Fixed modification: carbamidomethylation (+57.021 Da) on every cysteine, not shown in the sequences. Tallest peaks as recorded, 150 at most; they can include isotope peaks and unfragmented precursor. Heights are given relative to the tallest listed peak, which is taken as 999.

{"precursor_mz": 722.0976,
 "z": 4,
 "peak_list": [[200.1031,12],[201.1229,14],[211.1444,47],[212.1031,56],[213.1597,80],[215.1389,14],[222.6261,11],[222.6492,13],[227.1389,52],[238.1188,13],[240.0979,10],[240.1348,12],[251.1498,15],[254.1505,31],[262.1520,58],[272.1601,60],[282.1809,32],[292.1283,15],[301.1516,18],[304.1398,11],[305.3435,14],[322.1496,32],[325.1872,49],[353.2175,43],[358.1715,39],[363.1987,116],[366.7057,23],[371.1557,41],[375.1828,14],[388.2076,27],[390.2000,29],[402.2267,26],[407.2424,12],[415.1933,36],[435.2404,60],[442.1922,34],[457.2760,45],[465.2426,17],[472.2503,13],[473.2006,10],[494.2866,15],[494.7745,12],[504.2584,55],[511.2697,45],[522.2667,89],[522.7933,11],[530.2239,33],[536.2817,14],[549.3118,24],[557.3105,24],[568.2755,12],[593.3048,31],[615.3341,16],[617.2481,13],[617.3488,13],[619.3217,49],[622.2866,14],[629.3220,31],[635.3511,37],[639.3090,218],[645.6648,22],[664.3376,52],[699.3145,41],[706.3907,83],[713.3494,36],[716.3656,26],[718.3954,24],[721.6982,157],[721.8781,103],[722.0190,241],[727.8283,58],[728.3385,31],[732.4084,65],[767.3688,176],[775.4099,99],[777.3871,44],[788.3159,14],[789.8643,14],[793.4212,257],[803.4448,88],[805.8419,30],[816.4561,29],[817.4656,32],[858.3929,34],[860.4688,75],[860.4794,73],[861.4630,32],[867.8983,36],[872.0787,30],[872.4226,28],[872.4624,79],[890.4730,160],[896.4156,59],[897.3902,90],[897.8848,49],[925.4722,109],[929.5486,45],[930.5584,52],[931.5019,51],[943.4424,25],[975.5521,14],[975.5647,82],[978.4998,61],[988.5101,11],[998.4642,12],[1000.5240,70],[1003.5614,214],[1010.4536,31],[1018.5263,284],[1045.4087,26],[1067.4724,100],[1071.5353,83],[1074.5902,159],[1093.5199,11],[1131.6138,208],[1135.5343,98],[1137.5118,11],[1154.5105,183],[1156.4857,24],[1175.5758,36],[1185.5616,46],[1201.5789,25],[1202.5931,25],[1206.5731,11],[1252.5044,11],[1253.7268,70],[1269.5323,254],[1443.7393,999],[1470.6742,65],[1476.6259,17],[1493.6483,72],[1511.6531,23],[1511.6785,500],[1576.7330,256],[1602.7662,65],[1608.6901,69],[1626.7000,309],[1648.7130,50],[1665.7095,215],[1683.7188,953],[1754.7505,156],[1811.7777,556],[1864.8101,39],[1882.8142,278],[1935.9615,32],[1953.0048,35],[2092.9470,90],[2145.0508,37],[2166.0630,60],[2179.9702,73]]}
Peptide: SALPSHLSPLAGAGN(deam)GGKDSGNEQEFTSR (95%)
Modifications: deamidation on N15
Theoretical neutral mass: 2884.3587 Da
Matched intensity: 57%
Neutral mass: 2884.361 Da
Residues whose order the peaks leave open: S1-L3, P4-H6, E25-F26, S28-R29
Ions assigned: [(200.10, "internal AGA"), (201.12, "internal LS"), (211.14, "internal LP"), (251.15, "internal HL"), (254.15, "b3-H2O"), (262.15, "y2"), (272.16, "b3"), (282.18, "internal ALP"), (301.15, "internal GKD"), (304.14, "internal PSH-H2O"), (322.15, "internal PSH"), (358.17, "internal N(deam)GGK"), (363.20, "y3"), (375.18, "y6-H2O^2"), (388.21, "b8-H2O^2"), (522.27, "internal PSHLS"), (557.31, "b12-H2O^2"), (593.30, "b6"), (619.32, "internal PSHLSP"), (622.29, "y5-NH3"), (639.31, "y5"), (699.31, "y12^2"), (706.39, "b7"), (716.37, "b16^2"), (727.83, "y13^2"), (767.37, "y6"), (775.41, "b8-H2O"), (793.42, "b8"), (872.08, "y26^3"), (872.46, "b9-H2O"), (890.47, "b9"), (896.42, "y7"), (897.39, "y18-H2O^2"), (897.88, "y18-H2O^2 M+1"), (975.56, "a10"), (1003.56, "b10"), (1010.45, "y8"), (1067.47, "y9"), (1074.59, "b11"), (1131.61, "b12"), (1154.51, "y10"), (1206.57, "y24-H2O^2"), (1252.50, "y11-NH3"), (1269.53, "y11"), (1493.65, "y14-H2O"), (1511.68, "y14"), (1608.69, "y15-H2O"), (1626.70, "y15"), (1665.71, "y16-H2O"), (1683.72, "y16"), (1754.75, "y17"), (1811.78, "y18"), (1864.81, "y19-H2O"), (1882.81, "y19"), (2092.95, "y21"), (2179.97, "y22")]

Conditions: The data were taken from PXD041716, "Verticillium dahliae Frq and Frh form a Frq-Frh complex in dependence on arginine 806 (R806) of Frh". The biological source of the sample is Verticillium dahliae JR2. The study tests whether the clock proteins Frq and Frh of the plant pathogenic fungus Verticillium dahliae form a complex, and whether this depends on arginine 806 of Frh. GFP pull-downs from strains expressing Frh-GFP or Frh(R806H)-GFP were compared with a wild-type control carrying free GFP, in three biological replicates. Mycelia grown 2 days in simulated xylem medium in light; GFP-trap pull-down; chloroform-methanol extraction; trypsin digestion with RapiGest; StageTip cleanup; LC-MS/MS on Q Exactive HF (HCD); MaxQuant/Perseus label-free analysis. Experimental condition: strain: JR2; material: mycelium; medium: simulated xylem medium; time: 2 days; extract: GFP pull-down eluate. The enzyme used for digestion was trypsin. The data come from Q Exactive HF. Multiply charged fragments may be listed at their singly charged m/z, since the data were charge-deconvoluted.